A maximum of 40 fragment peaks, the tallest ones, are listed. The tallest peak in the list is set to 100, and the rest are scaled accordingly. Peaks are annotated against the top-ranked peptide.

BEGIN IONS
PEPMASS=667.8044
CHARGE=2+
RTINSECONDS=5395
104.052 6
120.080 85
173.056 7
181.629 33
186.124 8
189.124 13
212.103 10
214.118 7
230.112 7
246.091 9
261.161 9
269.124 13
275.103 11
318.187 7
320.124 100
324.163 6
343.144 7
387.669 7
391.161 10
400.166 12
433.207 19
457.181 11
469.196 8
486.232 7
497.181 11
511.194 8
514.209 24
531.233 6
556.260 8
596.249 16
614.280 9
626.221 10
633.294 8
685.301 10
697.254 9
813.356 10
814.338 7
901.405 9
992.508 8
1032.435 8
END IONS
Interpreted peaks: 189.124 [y2]; 173.056 [b2]; 320.124 [b3]; 433.207 [b4]; 633.294 [b6]; 901.405 [b9]; 685.301 [y7-NH3]; 813.356 [y8-H2O]; 814.338 [y8-NH3]; 486.232 [b5-H2O]; 186.124 [internal NV-CO]; 212.103 [internal PN]; 214.118 [internal NV]; 246.091 [internal NM]; 261.161 [internal FI]; 269.124 [internal GPN]; 343.144 [internal PNM]; 400.166 [internal GPNM]; 104.052 [imm. M]; 120.080 [imm. F]
ID: DGFIAEGPNMNVA
ID confidence: 99%
Competing matches: none found
Precursor mass error: -2.2 ppm | Bond coverage: 6 of 12 | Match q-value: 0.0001 | Termini: one end was not made by the enzyme | Order not fixed by the main ion series: D1-G2, A5-E6, G7-N9, M10-N11, V12-A13

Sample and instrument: Organism(s): Arabidopsis thaliana. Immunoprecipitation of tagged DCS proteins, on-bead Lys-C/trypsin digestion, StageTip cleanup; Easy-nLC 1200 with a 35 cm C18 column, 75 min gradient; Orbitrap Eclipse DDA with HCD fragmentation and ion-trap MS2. Recorded for this sample: genotype: DCS1 overexpression (YFP tag); treatment: immunoprecipitation bait DCS1 (YFP tag). The peptides result from digestion with trypsin. Dissociation method: HCD.